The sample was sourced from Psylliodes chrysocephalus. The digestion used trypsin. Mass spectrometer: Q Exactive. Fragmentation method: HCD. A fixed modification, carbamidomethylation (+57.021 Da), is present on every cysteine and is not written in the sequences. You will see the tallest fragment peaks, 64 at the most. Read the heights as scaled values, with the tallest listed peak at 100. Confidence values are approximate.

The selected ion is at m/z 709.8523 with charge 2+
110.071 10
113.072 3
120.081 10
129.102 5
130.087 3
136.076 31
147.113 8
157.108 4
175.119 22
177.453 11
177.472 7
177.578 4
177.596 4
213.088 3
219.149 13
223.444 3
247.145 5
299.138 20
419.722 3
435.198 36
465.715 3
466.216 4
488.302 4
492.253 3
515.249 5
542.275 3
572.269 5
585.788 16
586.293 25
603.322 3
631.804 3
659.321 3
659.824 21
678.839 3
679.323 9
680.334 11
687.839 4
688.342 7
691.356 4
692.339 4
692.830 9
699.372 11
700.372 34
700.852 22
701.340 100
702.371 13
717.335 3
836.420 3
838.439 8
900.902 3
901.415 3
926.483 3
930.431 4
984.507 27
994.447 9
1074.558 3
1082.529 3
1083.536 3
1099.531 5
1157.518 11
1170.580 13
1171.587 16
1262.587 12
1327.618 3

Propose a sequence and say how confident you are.
RYDLMHNVNTR, 0.99

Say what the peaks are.
175.119 is y1 | 603.322 is y5 | 984.507 is y8 | 1099.531 is y9 | 1262.587 is y10 | 631.804 is y10 2+ | 435.198 is b3 | 679.323 is b5 | 930.431 is b7 | 465.715 is b7 2+ | 515.249 is b8 2+ | 572.269 is b9 2+ | 157.108 is y1-H2O | 586.293 is y5-NH3 | 700.852 is precursor-H2O 2+ | 701.340 is precursor-NH3 2+ | 110.071 is imm(H) | 136.076 is imm(Y) | 466.216 is b7 2+ isotope